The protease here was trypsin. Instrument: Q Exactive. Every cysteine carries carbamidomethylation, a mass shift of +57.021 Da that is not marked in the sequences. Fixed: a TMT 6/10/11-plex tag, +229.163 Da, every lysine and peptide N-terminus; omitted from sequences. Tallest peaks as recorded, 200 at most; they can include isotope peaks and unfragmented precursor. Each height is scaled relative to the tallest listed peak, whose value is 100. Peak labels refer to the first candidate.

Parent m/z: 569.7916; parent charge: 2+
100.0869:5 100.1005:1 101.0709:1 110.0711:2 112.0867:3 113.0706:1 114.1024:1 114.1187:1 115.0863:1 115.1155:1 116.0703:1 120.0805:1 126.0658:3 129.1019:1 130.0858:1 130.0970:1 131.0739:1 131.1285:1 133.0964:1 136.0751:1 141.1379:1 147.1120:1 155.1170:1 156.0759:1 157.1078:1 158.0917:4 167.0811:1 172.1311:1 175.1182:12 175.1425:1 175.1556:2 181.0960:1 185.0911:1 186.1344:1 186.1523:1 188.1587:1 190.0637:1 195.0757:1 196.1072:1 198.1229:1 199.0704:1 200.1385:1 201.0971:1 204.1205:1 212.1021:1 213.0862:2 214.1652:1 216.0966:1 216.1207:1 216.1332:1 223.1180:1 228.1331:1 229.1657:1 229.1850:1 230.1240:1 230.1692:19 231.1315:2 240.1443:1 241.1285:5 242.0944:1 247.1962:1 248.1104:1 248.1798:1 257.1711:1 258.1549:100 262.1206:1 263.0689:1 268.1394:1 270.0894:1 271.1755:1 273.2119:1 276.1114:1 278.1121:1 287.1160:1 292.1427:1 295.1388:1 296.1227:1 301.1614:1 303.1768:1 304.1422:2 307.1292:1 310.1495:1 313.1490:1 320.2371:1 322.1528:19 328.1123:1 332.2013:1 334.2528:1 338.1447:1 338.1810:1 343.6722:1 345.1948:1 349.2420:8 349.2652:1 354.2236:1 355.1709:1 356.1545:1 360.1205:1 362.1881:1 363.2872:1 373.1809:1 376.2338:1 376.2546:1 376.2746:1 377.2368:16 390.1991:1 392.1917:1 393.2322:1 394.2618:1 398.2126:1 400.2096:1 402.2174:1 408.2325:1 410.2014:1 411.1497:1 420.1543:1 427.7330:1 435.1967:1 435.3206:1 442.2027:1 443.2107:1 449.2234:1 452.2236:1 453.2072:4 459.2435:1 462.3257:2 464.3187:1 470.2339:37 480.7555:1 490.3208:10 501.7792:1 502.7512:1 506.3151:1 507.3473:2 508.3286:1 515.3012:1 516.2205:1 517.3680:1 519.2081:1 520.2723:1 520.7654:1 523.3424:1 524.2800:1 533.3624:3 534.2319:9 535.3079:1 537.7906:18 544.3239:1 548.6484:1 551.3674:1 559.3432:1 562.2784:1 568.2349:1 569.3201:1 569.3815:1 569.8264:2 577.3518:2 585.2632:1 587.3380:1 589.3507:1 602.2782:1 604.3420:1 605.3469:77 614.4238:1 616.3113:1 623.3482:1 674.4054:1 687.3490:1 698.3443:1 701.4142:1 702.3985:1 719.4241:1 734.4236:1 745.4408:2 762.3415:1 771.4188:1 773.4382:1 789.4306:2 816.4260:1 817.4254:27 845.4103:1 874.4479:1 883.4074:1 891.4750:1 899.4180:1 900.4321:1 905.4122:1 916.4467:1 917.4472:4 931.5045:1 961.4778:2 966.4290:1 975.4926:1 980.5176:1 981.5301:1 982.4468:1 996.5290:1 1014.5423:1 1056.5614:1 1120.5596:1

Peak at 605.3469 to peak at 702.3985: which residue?
The gap is 97.0516, which matches proline (P), residue mass 97.0528.

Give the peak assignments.
175.1182 y1 +R, 322.1528 y2 +M[Oxidation], 534.2319 y4 +PD, 762.3415 y6 +LD, 377.2368 b1 +F, 490.3208 b2 +L, 605.3469 b3 +D, 702.3985 b4 +P, 817.4254 b5 +D, 157.1078 y1-18, 158.0917 y1-17, 258.1549 y2-64, 304.1422 y2-18, 373.1809 y3-64, 420.1543 y3-17, 470.2339 y4-64, 516.2205 y4-18, 585.2632 y5-64, 698.3443 y6-64, 587.3380 b3-18, 349.2420 a1, 462.3257 a2, 577.3518 a3, 674.4054 a4, 789.4306 a5, 537.7906 prec-64^2, 185.0911 DP-28 internal, 213.0862 DP internal, 263.0689 DM[Oxidation] internal, 328.1123 DPD internal, 360.1205 PDM[Oxidation] internal, 112.0867 Imm-R-17, 120.0805 Imm-F, 230.1692 intact tag

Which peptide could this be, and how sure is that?
1) FLDPDM[Oxidation]R | 99%

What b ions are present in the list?
b1, b2, b3, b4 and b5.

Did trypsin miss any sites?
No missed sites.

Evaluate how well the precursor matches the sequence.
Compared with the calculated m/z (569.7918), the error amounts to -0.4 ppm.